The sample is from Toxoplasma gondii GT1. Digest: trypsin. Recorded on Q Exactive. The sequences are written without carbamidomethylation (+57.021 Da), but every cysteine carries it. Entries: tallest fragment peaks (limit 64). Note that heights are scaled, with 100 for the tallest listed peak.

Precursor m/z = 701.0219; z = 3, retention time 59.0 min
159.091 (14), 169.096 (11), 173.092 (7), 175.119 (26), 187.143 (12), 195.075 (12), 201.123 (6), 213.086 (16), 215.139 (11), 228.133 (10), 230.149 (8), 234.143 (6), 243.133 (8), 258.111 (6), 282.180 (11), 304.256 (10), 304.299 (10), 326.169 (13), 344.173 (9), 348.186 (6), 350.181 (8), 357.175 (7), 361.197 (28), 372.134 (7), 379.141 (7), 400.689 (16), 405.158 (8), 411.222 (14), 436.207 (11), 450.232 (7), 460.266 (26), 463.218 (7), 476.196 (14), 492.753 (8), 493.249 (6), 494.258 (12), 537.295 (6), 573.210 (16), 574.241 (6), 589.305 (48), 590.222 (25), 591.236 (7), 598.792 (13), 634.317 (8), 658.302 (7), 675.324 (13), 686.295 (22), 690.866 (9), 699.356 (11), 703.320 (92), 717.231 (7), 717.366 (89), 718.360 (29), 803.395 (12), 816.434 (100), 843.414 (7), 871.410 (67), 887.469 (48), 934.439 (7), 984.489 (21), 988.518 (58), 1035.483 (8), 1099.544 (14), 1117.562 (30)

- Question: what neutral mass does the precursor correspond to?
  Evaluating 3 × (m/z − 1.00728) gives 2100.044 Da.

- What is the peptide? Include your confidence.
  NPCFALPALETAVQEVWR
Confidence: 0.99

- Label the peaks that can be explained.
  [(159.09, "immonium W"), (169.10, "internal PA"), (173.09, "internal TA"), (175.12, "y1"), (195.08, "b2-NH3"), (215.14, "internal LE-CO"), (228.13, "internal VQ"), (243.13, "internal LE"), (282.18, "internal ALP"), (344.17, "y2-NH3"), (350.18, "y5-H2O++"), (357.18, "internal VQE"), (361.20, "y2"), (372.13, "b3"), (379.14, "internal CFA"), (405.16, "internal PCF"), (411.22, "internal PALE"), (460.27, "y3"), (476.20, "internal PCFA"), (573.21, "b5-NH3"), (589.31, "y4"), (675.32, "a6"), (686.30, "b6-NH3"), (690.87, "y12-H2O++"), (699.36, "y5-H2O"), (703.32, "b6"), (717.37, "y5"), (816.43, "y6"), (843.41, "a8"), (871.41, "b8"), (887.47, "y7"), (984.49, "b9"), (988.52, "y8"), (1099.54, "y9-H2O"), (1117.56, "y9")]

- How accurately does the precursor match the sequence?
  Calculation gives m/z 701.0227, hence an error of -1.1 ppm.

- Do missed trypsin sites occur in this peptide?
  Missed cleavages: none.

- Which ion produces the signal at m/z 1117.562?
  What appears at m/z 1117.562 is y9, namely the last 9 residues (ETAVQEVWR), charge 1+.

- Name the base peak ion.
  Assignment for m/z 816.434: y6, i.e. the last 6 residues (VQEVWR), charge 1+.